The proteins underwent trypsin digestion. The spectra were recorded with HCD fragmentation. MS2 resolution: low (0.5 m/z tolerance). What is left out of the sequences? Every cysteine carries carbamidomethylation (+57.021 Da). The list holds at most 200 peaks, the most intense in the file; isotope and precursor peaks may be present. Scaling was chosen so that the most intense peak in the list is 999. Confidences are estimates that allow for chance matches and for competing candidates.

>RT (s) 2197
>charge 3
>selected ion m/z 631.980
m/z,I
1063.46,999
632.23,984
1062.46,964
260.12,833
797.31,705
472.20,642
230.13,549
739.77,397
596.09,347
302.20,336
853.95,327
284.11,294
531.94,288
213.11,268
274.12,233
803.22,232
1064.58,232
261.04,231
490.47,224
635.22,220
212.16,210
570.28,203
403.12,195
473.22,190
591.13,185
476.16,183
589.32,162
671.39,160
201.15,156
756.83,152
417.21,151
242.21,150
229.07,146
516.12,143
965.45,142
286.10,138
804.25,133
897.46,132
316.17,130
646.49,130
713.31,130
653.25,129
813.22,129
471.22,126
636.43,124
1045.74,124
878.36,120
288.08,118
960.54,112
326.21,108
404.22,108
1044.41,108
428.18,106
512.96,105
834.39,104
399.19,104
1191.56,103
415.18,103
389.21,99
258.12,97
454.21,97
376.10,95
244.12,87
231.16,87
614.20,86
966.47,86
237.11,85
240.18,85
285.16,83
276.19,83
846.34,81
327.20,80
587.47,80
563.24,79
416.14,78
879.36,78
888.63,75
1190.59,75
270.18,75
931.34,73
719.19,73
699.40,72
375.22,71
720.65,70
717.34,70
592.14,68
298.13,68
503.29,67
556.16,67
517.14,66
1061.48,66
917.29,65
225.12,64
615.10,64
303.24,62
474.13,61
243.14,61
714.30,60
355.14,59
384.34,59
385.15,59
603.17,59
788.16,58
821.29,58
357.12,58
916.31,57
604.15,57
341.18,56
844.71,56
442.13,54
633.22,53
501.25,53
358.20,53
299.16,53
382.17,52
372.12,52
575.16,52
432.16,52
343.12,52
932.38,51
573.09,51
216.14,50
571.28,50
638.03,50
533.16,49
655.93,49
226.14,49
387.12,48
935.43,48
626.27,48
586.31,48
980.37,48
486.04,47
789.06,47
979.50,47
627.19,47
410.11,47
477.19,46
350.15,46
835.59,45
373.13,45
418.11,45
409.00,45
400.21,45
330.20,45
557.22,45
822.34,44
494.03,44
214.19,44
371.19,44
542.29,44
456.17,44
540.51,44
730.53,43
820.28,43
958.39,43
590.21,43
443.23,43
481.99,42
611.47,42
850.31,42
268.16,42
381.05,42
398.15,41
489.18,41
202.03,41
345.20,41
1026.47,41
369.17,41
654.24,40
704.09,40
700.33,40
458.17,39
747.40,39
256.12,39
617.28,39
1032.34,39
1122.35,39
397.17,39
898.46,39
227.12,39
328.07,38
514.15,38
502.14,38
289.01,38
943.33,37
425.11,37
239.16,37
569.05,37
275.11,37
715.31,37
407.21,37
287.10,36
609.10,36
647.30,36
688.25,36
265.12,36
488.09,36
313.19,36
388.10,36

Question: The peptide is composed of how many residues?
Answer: 17 amino acid residues.

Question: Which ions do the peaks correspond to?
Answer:
m/z 260.12: y2+
m/z 375.22: y3+
m/z 472.20: y4+
m/z 635.22: y5+
m/z 878.36: y8+
m/z 965.45: y9+
m/z 1062.46: y10+
m/z 531.94: y10++
m/z 1190.59: y11+
m/z 596.09: y11++
m/z 646.49: y12++
m/z 739.77: y13++
m/z 797.31: y14++
m/z 302.20: b3+
m/z 417.21: b4+
m/z 603.17: b5+
m/z 454.21: y4-H2O+
m/z 284.11: b3-H2O+
m/z 274.12: a3+
m/z 418.11: b4+ iso1
m/z 473.22: y4+ iso1
m/z 879.36: y8+ iso1
m/z 966.47: y9+ iso1

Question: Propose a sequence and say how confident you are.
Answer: TSIDWTKPSGGEYPDIK (high, 99%)

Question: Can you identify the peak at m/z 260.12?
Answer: The ion at m/z 260.12 is y2+, corresponding to the last 2 residues (IK), charge 1+.

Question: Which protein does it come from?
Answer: Putative L,D-transpeptidase YciB (yciB, C0SP99), residues 48 to 64.